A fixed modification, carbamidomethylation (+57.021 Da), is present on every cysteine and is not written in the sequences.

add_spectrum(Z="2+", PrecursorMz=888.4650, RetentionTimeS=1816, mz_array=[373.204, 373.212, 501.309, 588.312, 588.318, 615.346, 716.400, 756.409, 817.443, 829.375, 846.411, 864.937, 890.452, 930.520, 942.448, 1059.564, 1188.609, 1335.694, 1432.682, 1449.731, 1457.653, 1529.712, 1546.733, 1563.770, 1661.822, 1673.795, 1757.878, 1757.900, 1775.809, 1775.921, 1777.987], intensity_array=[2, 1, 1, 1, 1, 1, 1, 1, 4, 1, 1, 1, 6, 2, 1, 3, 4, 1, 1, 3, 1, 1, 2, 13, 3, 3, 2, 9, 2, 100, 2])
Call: IVNNFEEITTNKPEK
Posterior probability: 99%
Error: +3.0 ppm
Matched intensity: 80%
Backbone bonds with an ion: 11 of 14
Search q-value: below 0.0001
Source protein: Large ribosomal subunit protein uL2 (rplB, A0A3M7LHS9)
Position in protein: 17-31
Species: Chryseobacterium nematophagum
Measured neutral mass: 1774.915 Da
Peak labels: 373.212 [y3] | 501.309 [y4] | 588.312 [b5] | 615.346 [y5] | 716.400 [y6] | 817.443 [y7] | 829.375 [b7-NH3] | 846.411 [b7] | 930.520 [y8] | 942.448 [b8-NH3] | 1059.564 [y9] | 1188.609 [y10] | 1335.694 [y11] | 1432.682 [y12-NH3] | 1449.731 [y12] | 1546.733 [y13-NH3] | 1563.770 [y13] | 1775.921 [precursor]

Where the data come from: The analysed material came from Chryseobacterium nematophagum. Proteolysis was carried out with trypsin. Spectra were acquired on timsTOF HT.